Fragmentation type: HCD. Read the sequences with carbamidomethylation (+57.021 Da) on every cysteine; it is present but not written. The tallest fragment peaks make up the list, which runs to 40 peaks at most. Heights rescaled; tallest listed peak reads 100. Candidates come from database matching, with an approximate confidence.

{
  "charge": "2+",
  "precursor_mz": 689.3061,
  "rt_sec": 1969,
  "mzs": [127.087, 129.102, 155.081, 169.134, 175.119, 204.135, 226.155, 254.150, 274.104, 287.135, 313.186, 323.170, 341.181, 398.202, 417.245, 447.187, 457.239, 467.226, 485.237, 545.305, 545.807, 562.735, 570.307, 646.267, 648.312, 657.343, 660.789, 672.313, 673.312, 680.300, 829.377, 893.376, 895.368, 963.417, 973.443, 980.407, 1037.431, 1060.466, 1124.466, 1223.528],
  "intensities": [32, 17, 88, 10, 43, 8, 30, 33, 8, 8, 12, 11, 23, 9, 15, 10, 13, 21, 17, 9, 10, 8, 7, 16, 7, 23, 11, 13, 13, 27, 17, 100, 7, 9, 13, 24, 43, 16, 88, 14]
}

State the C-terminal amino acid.
R, that is, arginine.

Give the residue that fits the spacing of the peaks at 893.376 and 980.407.
The distance between the peaks is 87.031, which fits the residue mass of serine (S), 87.032.

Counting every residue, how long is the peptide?
Peptide length = 14 residues.

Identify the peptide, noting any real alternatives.
GPVSGSPDSM[Oxidation]NASR
Chance of being right: 0.99

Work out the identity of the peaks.
a2 at 127.087, b2 at 155.081, y1 at 175.119, a3 at 226.155, b3 at 254.150, a4 at 313.186, b4-H2O at 323.170, b4 at 341.181, b5 at 398.202, y8++ at 447.187, a6 at 457.239, b6-H2O at 467.226, b6 at 485.237, y11++ at 562.735, y13++ at 660.789, parent-H2O++ at 680.300, y8-CH4SO at 829.377, y8 at 893.376, y9 at 980.407, y10 at 1037.431, y11-CH4SO at 1060.466, y11 at 1124.466, y12 at 1223.528